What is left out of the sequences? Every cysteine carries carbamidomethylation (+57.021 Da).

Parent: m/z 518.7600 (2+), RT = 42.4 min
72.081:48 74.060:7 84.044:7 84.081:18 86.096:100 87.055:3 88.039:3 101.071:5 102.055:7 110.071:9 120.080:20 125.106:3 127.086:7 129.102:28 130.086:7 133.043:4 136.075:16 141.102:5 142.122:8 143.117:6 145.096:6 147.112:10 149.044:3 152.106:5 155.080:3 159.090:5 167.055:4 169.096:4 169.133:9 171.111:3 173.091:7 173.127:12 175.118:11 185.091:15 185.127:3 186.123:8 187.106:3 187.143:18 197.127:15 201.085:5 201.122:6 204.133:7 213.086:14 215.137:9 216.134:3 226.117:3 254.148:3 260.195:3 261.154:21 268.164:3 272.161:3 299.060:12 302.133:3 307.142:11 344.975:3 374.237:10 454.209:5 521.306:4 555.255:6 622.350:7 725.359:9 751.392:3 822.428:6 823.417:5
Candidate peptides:
- DPVGITFCK, confident
Modifications: only the fixed ones; Chemical formula: C46H73N11O14S; Monoisotopic mass: 1035.5059 Da; Explained intensity: 60%; Backbone bonds with an ion: 6 of 8; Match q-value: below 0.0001; Observed mass: 1035.505 Da; Order not fixed by the main ion series: D1-P2, G4-I5
Labelled peaks:
m/z 72.08: immonium V
m/z 74.06: immonium T
m/z 84.08: immonium K-NH3
m/z 86.10: immonium L/I
m/z 88.04: a1
m/z 120.08: immonium F
m/z 129.10: y1-H2O
m/z 130.09: y1-NH3
m/z 133.04: immonium C(cam)
m/z 143.12: GI-CO internal
m/z 147.11: y1
m/z 169.13: PV-CO internal
m/z 171.11: GI internal
m/z 185.09: a2
m/z 187.14: IT-CO internal
m/z 197.13: PV internal
m/z 213.09: b2
m/z 215.14: IT internal
m/z 254.15: PVG internal
m/z 272.16: GIT internal
m/z 307.14: y2
m/z 454.21: y3
m/z 555.26: y4
m/z 725.36: y6

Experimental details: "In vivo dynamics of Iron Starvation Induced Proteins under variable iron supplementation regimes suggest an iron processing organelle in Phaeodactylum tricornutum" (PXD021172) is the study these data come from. Species: Phaeodactylum tricornutum. Sample conditions: material: cells. Proteolysis: trypsin. Data were collected on Q Exactive Plus.